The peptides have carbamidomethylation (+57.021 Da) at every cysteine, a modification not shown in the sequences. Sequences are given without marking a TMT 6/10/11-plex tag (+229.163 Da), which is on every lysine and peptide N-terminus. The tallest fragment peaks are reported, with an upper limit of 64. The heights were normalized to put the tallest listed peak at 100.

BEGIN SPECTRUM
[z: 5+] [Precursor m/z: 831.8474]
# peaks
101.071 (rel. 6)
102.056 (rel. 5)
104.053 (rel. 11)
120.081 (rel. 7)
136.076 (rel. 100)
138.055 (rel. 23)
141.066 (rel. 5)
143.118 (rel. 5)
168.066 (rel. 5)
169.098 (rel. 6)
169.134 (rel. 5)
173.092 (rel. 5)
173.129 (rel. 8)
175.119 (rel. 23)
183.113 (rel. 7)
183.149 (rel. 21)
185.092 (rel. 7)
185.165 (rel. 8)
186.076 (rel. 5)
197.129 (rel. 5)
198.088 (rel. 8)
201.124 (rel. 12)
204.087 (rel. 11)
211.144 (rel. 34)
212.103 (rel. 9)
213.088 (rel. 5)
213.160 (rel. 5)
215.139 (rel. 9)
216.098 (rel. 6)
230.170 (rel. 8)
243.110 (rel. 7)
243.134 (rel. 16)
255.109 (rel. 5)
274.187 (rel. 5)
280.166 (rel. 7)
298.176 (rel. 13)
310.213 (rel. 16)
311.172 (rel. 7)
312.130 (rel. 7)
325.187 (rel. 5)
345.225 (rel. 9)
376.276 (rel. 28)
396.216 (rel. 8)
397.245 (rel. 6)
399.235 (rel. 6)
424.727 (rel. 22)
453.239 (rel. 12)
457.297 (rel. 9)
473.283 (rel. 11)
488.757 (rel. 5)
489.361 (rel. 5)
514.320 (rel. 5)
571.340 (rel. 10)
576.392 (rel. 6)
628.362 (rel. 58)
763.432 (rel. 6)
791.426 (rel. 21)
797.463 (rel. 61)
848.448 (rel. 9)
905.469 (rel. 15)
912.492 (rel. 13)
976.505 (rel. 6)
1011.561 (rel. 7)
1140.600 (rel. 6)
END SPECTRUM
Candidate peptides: none found
Precursor neutral mass: 4154.201 Da

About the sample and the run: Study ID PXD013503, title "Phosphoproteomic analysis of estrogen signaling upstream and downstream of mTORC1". The sample derives from Homo sapiens. Recorded for this sample: strain: MCF-7; material: cells; mixed conditions: estrogen; estrogen plus rapamycin. Acquisition was done on Q Exactive.